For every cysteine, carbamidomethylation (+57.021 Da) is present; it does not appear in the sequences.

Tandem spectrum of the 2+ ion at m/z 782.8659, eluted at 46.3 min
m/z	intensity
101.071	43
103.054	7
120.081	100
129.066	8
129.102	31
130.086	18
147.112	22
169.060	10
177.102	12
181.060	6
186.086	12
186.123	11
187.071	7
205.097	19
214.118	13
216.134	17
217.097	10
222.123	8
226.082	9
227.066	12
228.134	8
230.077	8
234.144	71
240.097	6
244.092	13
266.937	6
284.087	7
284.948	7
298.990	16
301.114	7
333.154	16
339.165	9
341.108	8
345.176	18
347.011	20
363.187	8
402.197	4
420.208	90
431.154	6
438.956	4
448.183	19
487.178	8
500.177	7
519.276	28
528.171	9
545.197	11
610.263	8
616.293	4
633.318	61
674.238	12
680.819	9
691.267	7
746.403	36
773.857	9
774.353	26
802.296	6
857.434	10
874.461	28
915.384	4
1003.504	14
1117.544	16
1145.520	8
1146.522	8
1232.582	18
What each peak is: imm F (120.081), y4 (420.208), y2 (234.144), y6 (633.318), imm Q (101.071), y7 (746.403), y1-H2O (129.102), y8 (874.461), y5 (519.276), precursor-NH3^2 (774.353), y1 (147.112), b2 (205.097), b4 (448.183), y11 (1232.582), y1-NH3 (130.086), y3-H2O (345.176), y2-H2O (216.134), y10 (1117.544), b3 (333.154), y9 (1003.504), int. NV (214.118), int. QD (244.092), a2 (177.102), b6-NH3 (674.238), int. GQ (186.086), b5-NH3 (545.197), int. NV-CO (186.123), int. GE-H2O (169.060), y8-NH3 (857.434), precursor-H2O^2 (773.857), y12^2 (680.819), b10+i (1146.522), y3 (363.187), b10 (1145.520), int. QDNE (487.178), int. IN (228.134), int. DN (230.077), int. GQD (301.114), b6 (691.267), int. GE (187.071), b4-NH3 (431.154), b7-NH3 (802.296), y6-NH3 (616.293), y4-H2O (402.197), b8-NH3 (915.384)
Peptide matches: {"FGQDNEQINVGESK": "99%"}
Formula: C65H101N19O26; Monoisotopic mass: 1563.7165 Da; Precursor error: +0.5 ppm; Intensity explained: 84%; Bonds covered: 12 of 13; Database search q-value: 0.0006; Specificity: one end was not made by the enzyme; Residues whose order the peaks leave open: F1-G2

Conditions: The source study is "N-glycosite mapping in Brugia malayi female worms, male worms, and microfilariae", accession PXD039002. Biological source: Brugia malayi. Sample conditions: material: whole worms; time: adult female; treatment: PNGase F deglycosylation in 18O water; extract: total tryptic peptides (no enrichment). The sample was digested using trypsin. These are HCD spectra acquired on Q Exactive.